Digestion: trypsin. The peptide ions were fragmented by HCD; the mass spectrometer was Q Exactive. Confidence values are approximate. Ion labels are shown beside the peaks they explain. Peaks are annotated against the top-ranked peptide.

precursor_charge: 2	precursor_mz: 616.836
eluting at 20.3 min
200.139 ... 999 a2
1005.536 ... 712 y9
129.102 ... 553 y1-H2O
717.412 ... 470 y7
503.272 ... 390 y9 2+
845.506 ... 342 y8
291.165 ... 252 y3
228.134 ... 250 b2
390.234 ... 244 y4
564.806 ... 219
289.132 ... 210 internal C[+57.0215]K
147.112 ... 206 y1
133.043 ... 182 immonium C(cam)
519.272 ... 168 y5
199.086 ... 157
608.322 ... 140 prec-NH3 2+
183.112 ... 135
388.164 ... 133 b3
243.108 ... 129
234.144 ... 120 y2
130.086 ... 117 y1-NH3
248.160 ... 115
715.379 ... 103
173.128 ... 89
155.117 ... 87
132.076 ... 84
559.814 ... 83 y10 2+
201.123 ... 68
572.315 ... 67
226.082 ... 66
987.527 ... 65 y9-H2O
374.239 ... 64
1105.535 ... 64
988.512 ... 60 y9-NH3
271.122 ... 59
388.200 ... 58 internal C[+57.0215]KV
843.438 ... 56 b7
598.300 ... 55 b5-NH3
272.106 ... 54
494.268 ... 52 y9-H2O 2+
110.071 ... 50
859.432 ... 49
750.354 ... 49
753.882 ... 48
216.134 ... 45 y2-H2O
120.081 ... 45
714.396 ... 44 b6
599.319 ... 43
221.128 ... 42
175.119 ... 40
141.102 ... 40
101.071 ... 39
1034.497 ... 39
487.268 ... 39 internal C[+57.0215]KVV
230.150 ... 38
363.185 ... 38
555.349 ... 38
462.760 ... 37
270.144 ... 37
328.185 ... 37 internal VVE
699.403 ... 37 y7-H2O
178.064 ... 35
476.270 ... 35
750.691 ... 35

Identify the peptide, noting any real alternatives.
NIC[+57.0215]KVVEVGSK
Confidence: firm

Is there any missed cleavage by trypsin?
Cleavage was missed after K4, for a total of 1.

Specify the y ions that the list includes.
y1, y2, y3, y4, y5, y7, y8, y9 and y10.

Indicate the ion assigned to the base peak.
mz=200.139; ion=a2; description=the first 2 residues (NI), charge 1+, minus CO